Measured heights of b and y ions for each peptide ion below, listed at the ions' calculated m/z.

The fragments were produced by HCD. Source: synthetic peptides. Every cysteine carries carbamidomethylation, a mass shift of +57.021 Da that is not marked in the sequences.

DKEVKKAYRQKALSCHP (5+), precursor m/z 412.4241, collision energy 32
[116.07 100] [y1]
[207.08 1] [y3 2+]
[244.13 15] [b2]
[250.60 2] [y4 2+]
[253.13 13] [y2]
[307.14 2] [y5 2+]
[364.72 3] [b6 2+]
[373.17 25] [b3]
[400.24 3] [b7 2+]
[413.16 8] [y3]
[416.23 2] [b10 3+]
[458.93 7] [b11 3+]
[472.24 7] [b4]
[482.61 12] [b12 3+]
[486.93 6] [y12 3+]
[500.19 27] [y4]
[520.31 2] [b13 3+]
[529.62 4] [y13 3+]
[549.32 5] [b14 3+]
[602.66 2] [b15 3+]
[613.28 7] [y5]
[630.32 2] [y10 2+]
[648.36 3] [y16 3+]
[665.84 4] [y11 2+]
[723.41 2] [b12 2+]
[729.89 2] [y12 2+]

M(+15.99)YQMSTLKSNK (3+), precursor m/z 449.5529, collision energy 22
[147.11 16] [y1]
[238.65 5] [y4 2+]
[295.19 4] [y5 2+]
[311.11 19] [b2]
[345.71 15] [y6 2+]
[348.19 18] [y3]
[389.23 49] [y7 2+]
[439.16 12] [b3]
[454.75 80] [y8 2+]
[476.28 14] [y4]
[518.78 100] [y9 2+]
[570.21 4] [b4]
[589.37 7] [y5]
[600.31 80] [y10 2+]
[690.41 8] [y6]
[777.45 8] [y7]

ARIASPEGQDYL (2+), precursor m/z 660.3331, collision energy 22
[132.10 5] [y1]
[228.15 4] [b2]
[295.17 31] [y2]
[341.23 3] [b3]
[363.20 1] [b7 2+]
[391.71 1] [b8 2+]
[410.19 12] [y3]
[412.27 31] [b4]
[455.74 7] [b9 2+]
[499.30 55] [b5]
[513.25 64] [b10 2+]
[538.25 4] [y4]
[594.79 100] [b11 2+]
[724.31 2] [y6]
[725.39 32] [b7]
[782.42 9] [b8]
[821.37 34] [y7]
[908.40 16] [y8]
[910.47 33] [b9]
[979.44 2] [y9]
[1025.50 81] [b10]
[1092.52 3] [y10]
[1188.56 13] [b11]

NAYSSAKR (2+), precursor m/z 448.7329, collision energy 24
[175.12 8] [y1]
[186.09 46] [b2]
[274.66 3] [y5 2+]
[303.21 2] [y2]
[349.15 23] [b3]
[356.19 38] [y6 2+]
[374.25 4] [y3]
[391.71 25] [y7 2+]
[436.18 2] [b4]
[461.28 15] [y4]
[548.32 73] [y5]
[711.38 100] [y6]
[782.42 7] [y7]

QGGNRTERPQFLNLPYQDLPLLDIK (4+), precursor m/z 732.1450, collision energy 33
[147.11 5] [y1]
[260.20 12] [y2]
[349.73 8] [y6 2+]
[375.22 7] [y3]
[406.27 1] [y7 2+]
[462.24 2] [b12 3+]
[488.31 6] [y4]
[500.26 6] [b13 3+]
[527.81 1] [y9 2+]
[537.95 2] [b14 3+]
[562.78 1] [b10 2+]
[601.39 4] [y5]
[614.30 1] [b6]
[636.32 2] [b11 2+]
[657.87 5] [y11 2+]
[692.86 6] [b12 2+]
[698.44 58] [y6]
[705.68 2] [b18 3+]
[743.34 1] [b7]
[749.88 73] [b13 2+]
[806.42 100] [b14 2+]
[811.53 10] [y7]
[854.95 3] [b15 2+]
[926.56 19] [y8]
[936.48 27] [b16 2+]
[1000.51 2] [b17 2+]
[1054.61 9] [y9]
[1058.02 30] [b18 2+]
[1114.56 2] [b19 2+]
[1217.68 3] [y10]
[1219.63 1] [b21 2+]
[1314.73 2] [y11]

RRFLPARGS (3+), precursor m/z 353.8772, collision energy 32
[106.05 24] [y1]
[157.11 23] [b2 2+]
[163.07 4] [y2]
[230.64 9] [b3 2+]
[244.13 14] [y5 2+]
[287.18 14] [b4 2+]
[313.21 4] [b2]
[335.71 9] [b5 2+]
[371.23 20] [b6 2+]
[390.21 32] [y4]
[487.26 100] [y5]
[600.35 9] [y6]
[741.45 3] [b6]
[747.41 8] [y7]

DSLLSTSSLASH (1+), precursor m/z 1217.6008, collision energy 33
[156.08 100] [y1]
[203.07 5] [b2]
[243.11 91] [y2]
[314.15 79] [y3]
[316.15 68] [b3]
[427.23 38] [y4]
[429.23 62] [b4]
[514.26 46] [y5]
[516.27 36] [b5]
[601.29 48] [y6]
[617.31 13] [b6]
[702.34 31] [y7]
[704.35 7] [b7]
[789.37 44] [y8]
[791.38 8] [b8]
[902.46 13] [y9]
[904.46 4] [b9]
[975.50 6] [b10]
[1015.54 4] [y10]
[1102.57 9] [y11]

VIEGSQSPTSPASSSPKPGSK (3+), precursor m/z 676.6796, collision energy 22
[147.11 1] [y1]
[213.16 76] [b2]
[307.19 1] [y6 2+]
[342.20 25] [b3]
[350.70 1] [y7 2+]
[388.22 4] [y4]
[394.22 1] [y8 2+]
[399.22 6] [b4]
[437.74 2] [y9 2+]
[486.26 8] [b5]
[521.78 8] [y11 2+]
[565.30 3] [y12 2+]
[613.37 3] [y6]
[614.31 12] [b6]
[615.82 2] [y13 2+]
[664.35 79] [y14 2+]
[700.40 1] [y7]
[701.35 11] [b7]
[707.86 71] [y15 2+]
[771.89 23] [y16 2+]
[787.43 1] [y8]
[815.41 17] [y17 2+]
[843.92 62] [y18 2+]
[874.46 1] [y9]
[899.45 10] [b9]
[908.44 100] [y19 2+]
[964.98 2] [y20 2+]
[986.48 1] [b10]
[1042.55 2] [y11]
[1129.58 1] [y12]
[1327.69 1] [y14]

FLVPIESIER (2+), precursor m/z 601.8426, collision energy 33
[175.12 6] [y1]
[261.16 64] [b2]
[304.16 1] [y2]
[360.23 4] [b3]
[417.25 1] [y3]
[422.23 34] [y7 2+]
[471.77 5] [y8 2+]
[504.28 7] [y4]
[633.32 15] [y5]
[746.40 8] [y6]
[843.46 100] [y7]
[942.53 13] [y8]
[1055.61 1] [y9]

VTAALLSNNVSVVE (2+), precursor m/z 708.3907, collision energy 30
[148.06 43] [y1]
[201.12 12] [b2]
[247.13 100] [y2]
[272.16 5] [b3]
[343.20 17] [b4]
[346.20 3] [y3]
[433.23 3] [y4]
[456.28 27] [b5]
[569.37 26] [b6]
[656.40 3] [b7]
[770.44 3] [b8]
[884.48 22] [b9]
[983.55 17] [b10]
[1070.58 6] [b11]
[1169.65 2] [b12]

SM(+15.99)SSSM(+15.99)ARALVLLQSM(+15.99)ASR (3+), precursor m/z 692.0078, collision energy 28
[175.12 19] [y1]
[235.07 43] [b2]
[262.15 5] [y2]
[322.11 8] [b3]
[333.19 8] [y3]
[348.16 7] [y6 2+]
[404.70 14] [y7 2+]
[461.24 8] [y8 2+]
[471.19 22] [b9 2+]
[480.22 13] [y4]
[527.74 49] [b10 2+]
[567.26 52] [y5]
[577.27 49] [b11 2+]
[633.81 43] [b12 2+]
[690.35 8] [b13 2+]
[695.31 91] [y6]
[808.40 61] [y7]
[833.44 24] [y15 2+]
[876.96 49] [y16 2+]
[920.47 100] [y17 2+]
[921.48 75] [y8]
[1020.55 15] [y9]
[1054.47 21] [b10]
[1153.53 23] [b11]
[1266.62 9] [b12]
[1379.70 8] [b13]

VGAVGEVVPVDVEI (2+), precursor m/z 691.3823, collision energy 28
[132.10 19] [y1]
[228.13 11] [b3]
[261.14 22] [y2]
[327.20 13] [b4]
[360.21 3] [y3]
[384.22 5] [b5]
[475.24 3] [y4]
[513.27 31] [b6]
[612.34 78] [b7]
[671.36 90] [y6]
[711.40 100] [b8]
[770.43 8] [y7]
[907.52 10] [b10]
[1022.55 59] [b11]
[1121.62 26] [b12]
[1250.66 9] [b13]